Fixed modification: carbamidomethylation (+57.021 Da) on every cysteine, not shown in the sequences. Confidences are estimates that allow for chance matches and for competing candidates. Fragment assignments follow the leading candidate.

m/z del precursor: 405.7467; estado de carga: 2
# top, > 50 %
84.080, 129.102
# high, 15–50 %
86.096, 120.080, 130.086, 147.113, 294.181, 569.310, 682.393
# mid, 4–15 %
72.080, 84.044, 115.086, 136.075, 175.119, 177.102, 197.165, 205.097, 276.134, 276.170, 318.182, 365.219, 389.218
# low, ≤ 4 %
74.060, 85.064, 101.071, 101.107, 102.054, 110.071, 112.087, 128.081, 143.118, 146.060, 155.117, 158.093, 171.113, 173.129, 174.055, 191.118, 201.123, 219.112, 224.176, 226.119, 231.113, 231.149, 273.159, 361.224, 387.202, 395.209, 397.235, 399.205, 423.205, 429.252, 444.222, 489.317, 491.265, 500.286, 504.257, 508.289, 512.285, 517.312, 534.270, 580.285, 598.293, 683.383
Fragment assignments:
mz,ion
147.113,y1+ +K
294.181,y2+ +F
365.219,y3+ +A
512.285,y4+ +F
569.310,y5+ +G
682.393,y6+ +L
517.312,b5+
129.102,y1-H2O+
130.086,y1-NH3+
276.170,y2-H2O+
224.176,b2-H2O+
429.252,b4-NH3+
500.286,b5-NH3+
101.107,a1+
489.317,a5+
397.235,precursor-NH3++
276.134,int(GFA)
318.182,int(LGF)
389.218,int(LGFA)
423.205,int(GFAF)
84.080,immonium K-NH3
86.096,immonium L/I
120.080,immonium F
Ranked matches: {"KLGFAFK": 0.99}
Mods: none
Molecular formula: C41H63N9O8
Error: -1.4 ppm
Explained intensity: 73%
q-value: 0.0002
Source protein: Epimerase protein SDR39U1 chloroplastic (KIW84_074170, A0A9D4ZWI0)
Position in protein: 330-336
Order taken from the database: none

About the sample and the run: Organism: Lathyrus oleraceus. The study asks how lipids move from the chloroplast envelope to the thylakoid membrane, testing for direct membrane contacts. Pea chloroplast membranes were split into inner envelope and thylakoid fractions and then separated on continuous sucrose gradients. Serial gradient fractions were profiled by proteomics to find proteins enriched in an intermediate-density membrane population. Sample conditions: material: chloroplast membrane fraction; extract: sucrose gradient membrane fraction, in-gel tryptic digest. The digestion used trypsin. The measurements were made on Orbitrap Eclipse.